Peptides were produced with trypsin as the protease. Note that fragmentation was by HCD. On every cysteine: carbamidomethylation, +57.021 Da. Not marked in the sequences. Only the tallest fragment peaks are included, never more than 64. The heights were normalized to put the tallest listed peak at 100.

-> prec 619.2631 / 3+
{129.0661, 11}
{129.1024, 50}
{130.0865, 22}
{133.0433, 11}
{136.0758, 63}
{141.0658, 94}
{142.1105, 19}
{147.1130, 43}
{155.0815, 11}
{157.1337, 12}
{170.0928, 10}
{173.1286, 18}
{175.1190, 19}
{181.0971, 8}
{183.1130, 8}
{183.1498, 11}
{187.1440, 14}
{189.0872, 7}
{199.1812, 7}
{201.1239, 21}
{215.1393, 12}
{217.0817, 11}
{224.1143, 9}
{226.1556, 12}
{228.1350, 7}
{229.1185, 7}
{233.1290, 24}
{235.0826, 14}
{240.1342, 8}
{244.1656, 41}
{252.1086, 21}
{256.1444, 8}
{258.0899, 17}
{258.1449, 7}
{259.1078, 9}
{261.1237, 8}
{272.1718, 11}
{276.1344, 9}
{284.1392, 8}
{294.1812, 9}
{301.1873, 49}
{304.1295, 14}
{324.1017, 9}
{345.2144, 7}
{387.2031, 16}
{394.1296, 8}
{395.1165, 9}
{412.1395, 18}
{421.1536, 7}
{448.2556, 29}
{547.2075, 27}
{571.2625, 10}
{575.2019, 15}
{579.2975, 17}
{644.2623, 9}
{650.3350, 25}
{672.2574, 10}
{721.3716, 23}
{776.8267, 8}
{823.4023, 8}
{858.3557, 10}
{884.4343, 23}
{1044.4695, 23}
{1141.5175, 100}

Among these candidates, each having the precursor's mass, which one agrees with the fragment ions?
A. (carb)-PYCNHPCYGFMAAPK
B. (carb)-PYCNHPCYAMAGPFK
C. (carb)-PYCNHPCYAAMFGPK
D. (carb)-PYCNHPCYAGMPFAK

(C)
Number of matched b and y ions: 11 for A, 13 for B, 15 for C and 12 for D.

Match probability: 99%
Fragment annotation:
m/z 147.11: y1
m/z 244.17: y2
m/z 301.19: y3
m/z 448.26: y4
m/z 579.30: y5
m/z 650.34: y6
m/z 721.37: y7
m/z 884.43: y8
m/z 1044.47: y9
m/z 1141.52: y10
m/z 571.26: y10^2+
m/z 776.83: y13^2+
m/z 858.36: y14^2+
m/z 141.07: b1
m/z 304.13: b2
m/z 129.10: y1-18
m/z 130.09: y1-17
m/z 226.16: y2-18
m/z 276.13: a2
m/z 155.08: internal GP
m/z 224.11: internal NH-28
m/z 252.11: internal NH
m/z 258.09: internal PC
m/z 324.10: internal YC
m/z 412.14: internal CNH
m/z 421.15: internal PCY
m/z 575.20: internal YCNH
m/z 133.04: immonium C(cam)
m/z 136.08: immonium Y